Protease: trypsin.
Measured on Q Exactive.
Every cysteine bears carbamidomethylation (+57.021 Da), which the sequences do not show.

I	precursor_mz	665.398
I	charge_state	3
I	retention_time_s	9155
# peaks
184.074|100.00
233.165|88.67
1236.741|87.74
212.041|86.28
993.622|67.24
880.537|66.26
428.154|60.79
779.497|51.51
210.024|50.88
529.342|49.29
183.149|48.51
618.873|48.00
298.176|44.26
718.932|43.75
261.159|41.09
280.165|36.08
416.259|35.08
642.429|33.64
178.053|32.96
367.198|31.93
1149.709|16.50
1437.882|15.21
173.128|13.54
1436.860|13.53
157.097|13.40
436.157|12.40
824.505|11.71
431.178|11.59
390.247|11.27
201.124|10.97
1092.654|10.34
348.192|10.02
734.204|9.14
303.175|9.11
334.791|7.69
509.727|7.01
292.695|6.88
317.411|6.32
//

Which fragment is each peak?
303.18 is y3 +GAR | 416.26 is y4 +L | 529.34 is y5 +L | 642.43 is y6 +L | 779.50 is y7 +H | 390.25 is y7^2 | 880.54 is y8 +T | 993.62 is y9 +L | 1149.71 is y11 +GV | 1236.74 is y12 +S | 618.87 is y12^2 | 1436.86 is y14 +SI | 718.93 is y14^2 | 261.16 is b2 +LF | 348.19 is b3 +S | 233.17 is a2 | 157.10 is int GV | 173.13 is int IS-28 | 201.12 is int IS | 280.17 is int SPI-18 | 298.18 is int SPI

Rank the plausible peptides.
- LFSPISISGVLTHLLLGAR (confidence 99%)

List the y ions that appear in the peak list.
y3, y4, y5, y6, y7, y8, y9, y11, y12 and y14.

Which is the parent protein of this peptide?
Plasma protease C1 inhibitor isoform X1 (LOC106609962, A0ABM3F5N5), residues 278 to 296; it is shared, with other genes numbering 1.

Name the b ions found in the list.
b2 and b3.